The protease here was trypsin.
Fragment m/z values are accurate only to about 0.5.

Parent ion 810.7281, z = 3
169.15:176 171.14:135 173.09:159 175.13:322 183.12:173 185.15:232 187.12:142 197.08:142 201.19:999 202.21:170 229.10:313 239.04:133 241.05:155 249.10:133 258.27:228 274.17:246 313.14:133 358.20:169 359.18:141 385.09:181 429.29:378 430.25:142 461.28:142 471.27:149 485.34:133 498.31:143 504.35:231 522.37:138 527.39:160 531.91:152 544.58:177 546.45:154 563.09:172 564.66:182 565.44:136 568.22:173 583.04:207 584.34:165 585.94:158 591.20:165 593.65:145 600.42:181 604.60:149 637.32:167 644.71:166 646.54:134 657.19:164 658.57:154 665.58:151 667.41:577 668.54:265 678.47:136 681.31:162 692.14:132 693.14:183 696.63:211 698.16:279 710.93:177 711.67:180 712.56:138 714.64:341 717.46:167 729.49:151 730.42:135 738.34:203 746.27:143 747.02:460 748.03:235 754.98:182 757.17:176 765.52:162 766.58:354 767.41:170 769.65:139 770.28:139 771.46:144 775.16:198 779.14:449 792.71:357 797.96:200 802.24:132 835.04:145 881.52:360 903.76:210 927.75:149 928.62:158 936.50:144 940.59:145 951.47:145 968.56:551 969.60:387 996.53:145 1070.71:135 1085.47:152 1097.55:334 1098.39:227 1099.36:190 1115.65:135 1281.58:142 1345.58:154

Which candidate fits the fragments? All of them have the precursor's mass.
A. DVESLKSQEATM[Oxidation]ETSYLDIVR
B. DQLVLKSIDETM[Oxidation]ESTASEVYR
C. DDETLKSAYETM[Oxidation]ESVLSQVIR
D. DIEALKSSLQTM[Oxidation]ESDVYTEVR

Selected: D, DIEALKSSLQTM[Oxidation]ESDVYTEVR. b and y ions matched: 4 for A, 3 for B, 7 for C and 17 for D.

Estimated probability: 0.99
Peak identities:
175.13  y_1
201.19  a_2
229.10  b_2
274.17  y_2
358.20  b_3
429.29  b_4
430.25  b_4 iso1
504.35  y_4
658.57  b_12-H2O++
667.41  y_5
668.54  y_5 iso1
766.58  y_6 or b_14-H2O++
881.52  y_7
940.59  b_9-NH3
951.47  y_8-NH3
968.56  y_8
969.60  y_8 iso1
1097.55  y_9
1098.39  y_9 iso1
1345.58  y_11